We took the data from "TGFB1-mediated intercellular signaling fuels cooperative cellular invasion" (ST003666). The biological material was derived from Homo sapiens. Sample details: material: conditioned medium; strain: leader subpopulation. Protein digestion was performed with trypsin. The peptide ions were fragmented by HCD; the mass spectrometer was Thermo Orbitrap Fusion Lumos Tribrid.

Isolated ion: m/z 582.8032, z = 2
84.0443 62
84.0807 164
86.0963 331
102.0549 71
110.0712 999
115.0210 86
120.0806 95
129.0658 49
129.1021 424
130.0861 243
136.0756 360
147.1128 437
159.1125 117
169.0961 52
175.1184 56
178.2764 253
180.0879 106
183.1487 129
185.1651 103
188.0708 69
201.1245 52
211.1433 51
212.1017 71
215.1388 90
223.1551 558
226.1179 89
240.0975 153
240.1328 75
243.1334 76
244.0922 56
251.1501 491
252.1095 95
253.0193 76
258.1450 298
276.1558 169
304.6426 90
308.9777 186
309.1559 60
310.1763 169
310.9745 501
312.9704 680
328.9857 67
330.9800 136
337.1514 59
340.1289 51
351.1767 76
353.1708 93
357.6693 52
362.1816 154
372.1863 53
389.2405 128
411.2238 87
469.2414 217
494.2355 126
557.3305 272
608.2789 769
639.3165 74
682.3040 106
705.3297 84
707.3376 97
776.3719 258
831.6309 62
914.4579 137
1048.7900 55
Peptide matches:
  HLENNPALEK, probability 99%
Mods: none; Mass error: -1.4 ppm; Share of listed intensity explained: 59%; Neutral mass: 1163.592 Da
Assigned peaks: 84.0443 = Imm-E-H2O; 84.0807 = Imm-K-NH3; 86.0963 = Imm-L/I; 102.0549 = Imm-E; 110.0712 = Imm-H; 129.1021 = y1-H2O; 130.0861 = y1-NH3; 147.1128 = y1; 169.0961 = internal PA; 212.1017 = internal NP; 215.1388 = internal LE-CO; 223.1551 = a2; 243.1334 = internal LE; 244.0922 = internal EN; 251.1501 = b2; 258.1450 = y2-H2O; 276.1558 = y2; 304.6426 = b5++; 353.1708 = b6++; 362.1816 = b3-H2O; 389.2405 = y3; 411.2238 = internal PALE; 494.2355 = b4; 557.3305 = y5; 608.2789 = b5; 705.3297 = b6; 776.3719 = b7; 914.4579 = y8